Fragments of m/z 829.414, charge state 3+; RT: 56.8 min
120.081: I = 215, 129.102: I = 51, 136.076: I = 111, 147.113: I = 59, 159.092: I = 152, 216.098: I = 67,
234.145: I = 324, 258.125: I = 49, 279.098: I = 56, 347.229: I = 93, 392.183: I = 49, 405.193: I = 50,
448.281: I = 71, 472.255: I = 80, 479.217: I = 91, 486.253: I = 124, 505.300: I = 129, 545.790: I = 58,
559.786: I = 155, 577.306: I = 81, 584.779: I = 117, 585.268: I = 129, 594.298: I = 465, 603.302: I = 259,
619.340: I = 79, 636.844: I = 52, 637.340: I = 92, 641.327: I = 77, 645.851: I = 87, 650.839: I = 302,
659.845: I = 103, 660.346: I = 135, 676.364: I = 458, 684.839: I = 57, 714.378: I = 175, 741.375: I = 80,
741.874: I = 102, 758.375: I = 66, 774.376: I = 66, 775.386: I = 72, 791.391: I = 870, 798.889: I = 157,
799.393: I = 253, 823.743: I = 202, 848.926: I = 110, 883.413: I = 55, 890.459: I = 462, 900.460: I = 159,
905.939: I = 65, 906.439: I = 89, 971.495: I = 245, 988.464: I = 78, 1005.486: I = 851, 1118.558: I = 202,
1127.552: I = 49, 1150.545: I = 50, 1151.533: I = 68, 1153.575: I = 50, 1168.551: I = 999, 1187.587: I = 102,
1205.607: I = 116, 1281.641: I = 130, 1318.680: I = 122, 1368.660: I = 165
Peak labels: 147.113: y1 +K, 234.145: y2 +S, 347.229: y3 +I, 448.281: y4 +T, 505.300: y5 +G, 619.340: y6 +N, 676.364: y7 +G, 791.391: y8 +D, 890.459: y9 +V, 1005.486: y10 +D, 1168.551: y11 +Y, 584.779: y11^2+, 1281.641: y12 +L, 641.327: y12^2+, 1368.660: y13 +S, 684.839: y13^2+, 758.375: y14^2+ +F, 216.098: b2 +TN, 472.255: b4 +QK, 714.378: b6 +LE, 900.460: b7 +W, 971.495: b8 +A, 486.253: b8^2+, 1118.558: b9 +F, 559.786: b9^2+, 1205.607: b10 +S, 603.302: b10^2+, 1318.680: b11 +L, 659.845: b11^2+, 741.375: b12^2+ +Y, 798.889: b13^2+ +D, 905.939: b15^2+ +VD, 129.102: y1-H2O, 988.464: y10-NH3, 1150.545: y11-H2O, 1151.533: y11-NH3, 1127.552: y20-NH3^2+, 1187.587: b10-H2O, 594.298: b10-H2O^2+, 650.839: b11-H2O^2+, 823.743: precursor-NH3^3+, 258.125: int. WA, 279.098: int. YD, 392.183: int. LYD, 405.193: int. WAF, 479.217: int. SLYD, 120.081: imm(F), 136.076: imm(Y), 159.092: imm(W), 660.346: b11^2+ M+1, 741.874: b12^2+ M+1, 799.393: b13^2+ M+1, 906.439: b15^2+ M+1
Candidate: TNQKLEWAFSLYDVDGNGTISK [99%]
Mods: none | Calculated monoisotopic mass: 2485.2125 Da | Bond coverage: 18 of 21 | Source protein: Recoverin (RCVRN, P35243) | Organism: Homo sapiens | Observed mass: 2485.220 Da | Stretches of unproven order: T1-N2, Q3-K4, L5-E6

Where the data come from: The sample is from Homo sapiens. The proteins had been digested by trypsin. Ion dissociation was performed by HCD.